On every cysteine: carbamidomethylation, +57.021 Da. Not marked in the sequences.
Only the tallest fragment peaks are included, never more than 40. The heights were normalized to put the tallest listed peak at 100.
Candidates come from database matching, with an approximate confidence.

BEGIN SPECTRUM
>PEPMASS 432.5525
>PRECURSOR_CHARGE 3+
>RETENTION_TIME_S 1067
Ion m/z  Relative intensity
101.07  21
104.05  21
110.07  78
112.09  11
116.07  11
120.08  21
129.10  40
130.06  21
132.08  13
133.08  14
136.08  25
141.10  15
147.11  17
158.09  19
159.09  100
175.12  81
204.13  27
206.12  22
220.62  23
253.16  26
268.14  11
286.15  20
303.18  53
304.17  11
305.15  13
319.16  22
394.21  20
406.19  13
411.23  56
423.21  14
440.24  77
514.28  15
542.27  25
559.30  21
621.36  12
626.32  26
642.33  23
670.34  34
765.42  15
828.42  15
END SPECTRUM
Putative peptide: [Delta:H(2)C(2)]-IRDMQWHQR, 85%; else anything else, 15%
Modifications: an acetaldehyde adduct on the N-terminus | Theoretical neutral mass: 1294.6353 Da | Intensity explained: 68% | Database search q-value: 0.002 | Taxon: Mus musculus
Matched peaks:
mz,ion
101.07,imm Q
104.05,imm M
110.07,imm H
112.09,imm R-NH3
158.09,y1-NH3
159.09,imm W
175.12,y1
206.12,b3 2+
220.62,y3 2+
286.15,y2-NH3
303.18,y2
305.15,y4-NH3 2+
394.21,b3-NH3
411.23,b3
423.21,y3-NH3
440.24,y3
514.28,a4
542.27,b4
626.32,y4
642.33,a5
670.34,b5

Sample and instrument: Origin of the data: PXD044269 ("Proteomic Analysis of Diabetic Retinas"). Sample: Mus musculus. Recorded for this sample: strain: C57BL/6J; material: retina; extract: global proteome (no glycan enrichment). Protease used: trypsin. Instrument used: LTQ Orbitrap Velos. Fragmentation used: HCD.